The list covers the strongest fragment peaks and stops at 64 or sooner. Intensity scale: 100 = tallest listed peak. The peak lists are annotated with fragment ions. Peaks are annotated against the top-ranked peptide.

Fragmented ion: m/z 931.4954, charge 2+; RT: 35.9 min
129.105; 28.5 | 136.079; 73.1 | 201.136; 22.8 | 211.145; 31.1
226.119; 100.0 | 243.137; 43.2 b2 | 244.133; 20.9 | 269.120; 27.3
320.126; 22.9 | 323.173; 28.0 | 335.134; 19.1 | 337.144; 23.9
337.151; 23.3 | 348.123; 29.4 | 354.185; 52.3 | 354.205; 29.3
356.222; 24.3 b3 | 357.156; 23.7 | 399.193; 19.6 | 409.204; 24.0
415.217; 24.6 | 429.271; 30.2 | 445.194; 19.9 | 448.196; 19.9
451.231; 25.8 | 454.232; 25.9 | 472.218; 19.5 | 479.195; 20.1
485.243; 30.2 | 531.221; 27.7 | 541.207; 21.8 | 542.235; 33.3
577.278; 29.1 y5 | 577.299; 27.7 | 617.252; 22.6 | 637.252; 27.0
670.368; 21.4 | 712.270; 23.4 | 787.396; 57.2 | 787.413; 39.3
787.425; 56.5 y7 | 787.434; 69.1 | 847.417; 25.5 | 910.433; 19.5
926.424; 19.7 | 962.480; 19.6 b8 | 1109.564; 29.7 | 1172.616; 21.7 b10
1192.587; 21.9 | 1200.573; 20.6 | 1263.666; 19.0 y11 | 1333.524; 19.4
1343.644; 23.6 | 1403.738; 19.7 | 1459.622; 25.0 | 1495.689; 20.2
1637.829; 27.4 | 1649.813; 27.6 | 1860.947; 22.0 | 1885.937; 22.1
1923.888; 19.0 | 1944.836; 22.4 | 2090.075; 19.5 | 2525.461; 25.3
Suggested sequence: IELQDSYLLPISEDKV (prob. 0.90)
Modified residues: none
Chemical formula: C84H136N18O29
Monoisotopic mass: 1860.9721 Da
Precursor mass error: +2.2 ppm
Explained intensity: 12%
Bonds covered: 7 of 15
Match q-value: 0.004
Protein match: Semaphorin-4A (SEMA4A, Q9H3S1)
Position in protein: 154-169
Protein's organism: Homo sapiens
Observed mass: 1860.976 Da
Order not shown by the fragments: I1-E2, Q4-D5, S6-L8, S12-V16

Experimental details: Organism: Homo sapiens. Recorded for this sample: run type: fraction series; strain: IHW09031; material: HLA-homozygous B lymphoblastoid cells; medium: RPMI with 15% fetal bovine serum and sodium pyruvate; extract: HLA-DQ-bound peptides (SPVL3 antibody affinity eluate); fraction: RP-HPLC fraction 24. Enzyme: none (no digestion step). Acquired on TripleTOF 5600.